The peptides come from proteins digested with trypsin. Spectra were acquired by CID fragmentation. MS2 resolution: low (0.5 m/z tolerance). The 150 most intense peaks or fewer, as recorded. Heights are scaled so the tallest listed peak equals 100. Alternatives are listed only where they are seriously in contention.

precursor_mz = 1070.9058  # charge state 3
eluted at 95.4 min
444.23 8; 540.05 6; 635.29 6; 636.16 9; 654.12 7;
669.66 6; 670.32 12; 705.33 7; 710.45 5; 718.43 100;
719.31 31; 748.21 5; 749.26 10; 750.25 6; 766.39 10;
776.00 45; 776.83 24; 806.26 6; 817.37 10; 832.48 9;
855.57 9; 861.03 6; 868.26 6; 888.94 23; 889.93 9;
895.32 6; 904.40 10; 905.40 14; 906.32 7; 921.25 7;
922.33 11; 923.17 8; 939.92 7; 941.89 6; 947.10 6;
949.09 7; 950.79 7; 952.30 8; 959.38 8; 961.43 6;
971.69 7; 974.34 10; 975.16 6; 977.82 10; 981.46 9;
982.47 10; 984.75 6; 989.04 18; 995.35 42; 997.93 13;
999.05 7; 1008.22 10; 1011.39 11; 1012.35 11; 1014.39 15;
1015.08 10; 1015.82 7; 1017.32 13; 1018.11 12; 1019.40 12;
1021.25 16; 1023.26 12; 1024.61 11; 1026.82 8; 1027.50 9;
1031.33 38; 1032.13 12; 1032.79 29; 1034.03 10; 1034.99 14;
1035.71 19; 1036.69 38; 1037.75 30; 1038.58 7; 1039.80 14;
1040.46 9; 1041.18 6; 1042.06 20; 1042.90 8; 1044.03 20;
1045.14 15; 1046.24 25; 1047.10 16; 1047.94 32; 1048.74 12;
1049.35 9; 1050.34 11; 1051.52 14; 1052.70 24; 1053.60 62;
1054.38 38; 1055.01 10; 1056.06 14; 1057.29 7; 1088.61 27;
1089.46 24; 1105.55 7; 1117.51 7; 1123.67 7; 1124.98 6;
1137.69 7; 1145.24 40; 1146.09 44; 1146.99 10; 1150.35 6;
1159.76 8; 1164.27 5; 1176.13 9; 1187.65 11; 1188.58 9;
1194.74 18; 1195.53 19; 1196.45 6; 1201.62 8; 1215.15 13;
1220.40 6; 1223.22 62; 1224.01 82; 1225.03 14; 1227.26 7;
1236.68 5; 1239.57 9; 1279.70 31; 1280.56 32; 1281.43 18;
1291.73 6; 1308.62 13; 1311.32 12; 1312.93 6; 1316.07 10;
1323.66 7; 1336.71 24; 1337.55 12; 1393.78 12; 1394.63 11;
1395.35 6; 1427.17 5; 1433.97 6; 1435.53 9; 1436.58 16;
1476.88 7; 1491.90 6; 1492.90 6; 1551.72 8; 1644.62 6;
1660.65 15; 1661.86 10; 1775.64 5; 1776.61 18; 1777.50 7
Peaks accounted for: 444.23 [y4] | 1201.62 [y11] | 776.00 [y14++] | 832.48 [y15++] | 974.34 [y18++] | 1031.33 [y19++] | 1088.61 [y20++] | 1145.24 [y21++] | 1194.74 [y22++] | 1223.22 [y23++] | 1279.70 [y24++] | 1336.71 [y25++] | 1393.78 [y26++] | 1491.90 [y28++] | 995.35 [y28+++] | 766.39 [b8] | 922.33 [b10] | 1035.71 [b11] | 635.29 [b7-H2O] | 904.40 [b10-H2O] | 905.40 [b10-NH3] | 888.94 [y16++ or b18++] | 906.32 [b10-NH3 M+1] | 923.17 [b10 M+1]
Leading candidate: NGGPVDIIGVLDNGLLIDPHDQQSIADALLK
Conf.: 99%
Other contenders: -
PTMs: none
Chemical formula: C141H232N38O47
Error: +0.7 ppm
Share of listed intensity explained: 23%
Bond coverage: 14 of 30
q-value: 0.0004
Order not fixed by the main ion series: N1-G3, P4-V5, G14-L16, D18-H20, D21-D27, A28-K31